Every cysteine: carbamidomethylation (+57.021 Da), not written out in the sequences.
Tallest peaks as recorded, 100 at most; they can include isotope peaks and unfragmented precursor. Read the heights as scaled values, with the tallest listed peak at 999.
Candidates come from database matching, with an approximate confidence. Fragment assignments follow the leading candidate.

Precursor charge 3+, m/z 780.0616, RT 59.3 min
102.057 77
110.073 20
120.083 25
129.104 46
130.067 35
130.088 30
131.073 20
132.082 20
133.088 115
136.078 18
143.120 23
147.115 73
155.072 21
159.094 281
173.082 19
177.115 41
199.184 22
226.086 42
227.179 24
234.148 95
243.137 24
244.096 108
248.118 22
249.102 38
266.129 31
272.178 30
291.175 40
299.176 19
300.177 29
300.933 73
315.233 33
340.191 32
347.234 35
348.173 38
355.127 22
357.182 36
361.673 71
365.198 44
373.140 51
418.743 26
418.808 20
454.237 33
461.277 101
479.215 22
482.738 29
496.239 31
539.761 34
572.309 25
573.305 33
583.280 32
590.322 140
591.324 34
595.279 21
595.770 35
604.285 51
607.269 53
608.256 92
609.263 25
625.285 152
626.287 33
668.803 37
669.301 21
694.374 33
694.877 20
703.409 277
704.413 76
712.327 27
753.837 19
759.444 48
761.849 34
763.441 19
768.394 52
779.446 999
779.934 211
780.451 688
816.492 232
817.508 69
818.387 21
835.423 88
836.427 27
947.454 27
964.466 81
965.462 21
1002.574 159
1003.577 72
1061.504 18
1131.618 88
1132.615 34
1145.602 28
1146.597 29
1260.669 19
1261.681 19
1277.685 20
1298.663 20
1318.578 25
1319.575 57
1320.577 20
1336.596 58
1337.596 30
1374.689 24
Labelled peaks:
- y1, 147.12
- y2, 234.15
- y3, 347.23
- y4, 461.28
- y5, 590.32
- y6, 703.41
- y7, 816.49
- y8, 1002.57
- y9, 1131.62
- y10, 1260.67
- b2, 266.13
- b3, 365.20
- b4, 496.24
- b5, 625.29
- b6²⁺, 361.67
- b7, 835.42
- b8, 964.47
- b8²⁺, 482.74
- b9²⁺, 539.76
- b10²⁺, 604.29
- b11, 1336.60
- b11²⁺, 668.80
- b12²⁺, 761.85
- b13²⁺, 818.39
- y1-H2O, 129.10
- y1-NH3, 130.09
- y5-H2O, 572.31
- b2-H2O, 248.12
- b2-NH3, 249.10
- b3-NH3, 348.17
- b4-NH3, 479.22
- b5-H2O, 607.27
- b5-NH3, 608.26
- b8-NH3, 947.45
- b10-H2O²⁺, 595.28
- b10-NH3²⁺, 595.77
- b11-H2O, 1318.58
- b11-NH3, 1319.58
- internal LL-CO, 199.18
- internal EN-H2O, 226.09
- internal LL, 227.18
- internal LE, 243.14
- internal EN, 244.10
- internal WL-CO, 272.18
- internal WL, 300.18
- internal EPL, 340.19
- internal ENE-H2O, 355.13
- internal LEN, 357.18
- internal ENE, 373.14
- internal PLEN, 454.24
- internal PLENE, 583.28
- internal PLENEE, 712.33
- imm. E, 102.06
- imm. H, 110.07
- imm. W, 159.09
- y5 13C, 591.32
- b5-NH3 13C, 609.26
- b5 13C, 626.29
- b11²⁺ 13C, 669.30
- y6 13C, 704.41
- b7 13C, 836.43
- b8 13C, 965.46
- y8 13C, 1003.58
- y9 13C, 1132.62
- y10 13C, 1261.68
- b11-NH3 13C, 1320.58
- b11 13C, 1337.60
Matches:
* QHVMEPLENEEWLLENLSK (prob. 0.99)
Modified residues: none; Molecular formula: C103H160N26O34S; Explained intensity: 57%; Bond coverage: 17 of 18; From protein: Acetylxylan esterase (CKN69_11020, A0A7Z8CXT3); Organism: Carnobacterium divergens

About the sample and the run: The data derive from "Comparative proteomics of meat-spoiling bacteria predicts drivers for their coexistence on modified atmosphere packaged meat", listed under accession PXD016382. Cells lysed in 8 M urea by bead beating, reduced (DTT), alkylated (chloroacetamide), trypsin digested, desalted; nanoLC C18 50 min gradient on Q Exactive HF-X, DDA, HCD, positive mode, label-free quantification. Recorded for this sample: material: bacterial cells; medium: meat simulation medium; time: exponential growth phase. The digesting enzyme was trypsin. The peptide ions were fragmented by HCD; the mass spectrometer was Q Exactive HF-X.